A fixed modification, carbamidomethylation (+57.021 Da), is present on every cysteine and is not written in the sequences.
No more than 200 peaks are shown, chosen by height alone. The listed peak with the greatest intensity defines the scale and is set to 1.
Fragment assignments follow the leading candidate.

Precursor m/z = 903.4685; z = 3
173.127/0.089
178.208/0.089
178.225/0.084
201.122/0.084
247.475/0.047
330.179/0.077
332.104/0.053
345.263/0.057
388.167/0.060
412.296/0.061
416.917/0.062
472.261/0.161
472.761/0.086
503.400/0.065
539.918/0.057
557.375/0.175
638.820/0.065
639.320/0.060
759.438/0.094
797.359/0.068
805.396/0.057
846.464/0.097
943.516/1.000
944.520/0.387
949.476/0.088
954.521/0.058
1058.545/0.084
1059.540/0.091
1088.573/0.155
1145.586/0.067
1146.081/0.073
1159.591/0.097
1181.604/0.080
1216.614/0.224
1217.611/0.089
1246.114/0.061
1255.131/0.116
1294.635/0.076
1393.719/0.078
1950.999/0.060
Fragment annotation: 557.38 [y5] | 759.44 [y7 +SD] | 846.46 [y8 +S] | 943.52 [y9 +P] | 472.26 [y9^2+] | 1058.55 [y10 +D] | 1159.59 [y11 +T] | 1216.61 [y12 +G] | 1145.59 [y22^2+] | 201.12 [b2 +VT] | 949.48 [b9] | 1294.64 [b12 +PFT] | 1393.72 [b13 +V] | 1246.11 [y24-NH3^2+] | 330.18 [b3-H2O] | 638.82 [b12-H2O^2+] | 173.13 [a2] | 472.76 [y9^2+ iso1] | 639.32 [b12-H2O^2+ iso1] | 944.52 [y9 iso1] | 1059.54 [y10 iso1] | 1146.08 [y22^2+ iso1] | 1217.61 [y12 iso1]
Proposed sequence: VTFADGTTRPFTVVGTDPSSDIAVVR
Estimated confidence: 0.90
Close rivals: none
PTMs: none; Molecular formula: C119H190N32O40; Theoretical neutral mass: 2707.3817 Da; Error: +0.7 ppm; Cleavages seen: 12 of 25

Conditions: The biological material was derived from Mycolicibacterium smegmatis. Conditions of this sample: material: cells; genotype: wild type (untagged); time: stationary phase (24 h); medium: Middlebrook 7H9 with 0.2% glycerol and 0.05% Tween 80; extract: anti-FLAG immunoprecipitation eluate. Digest: trypsin. Instrument: Orbitrap Fusion Lumos, HCD.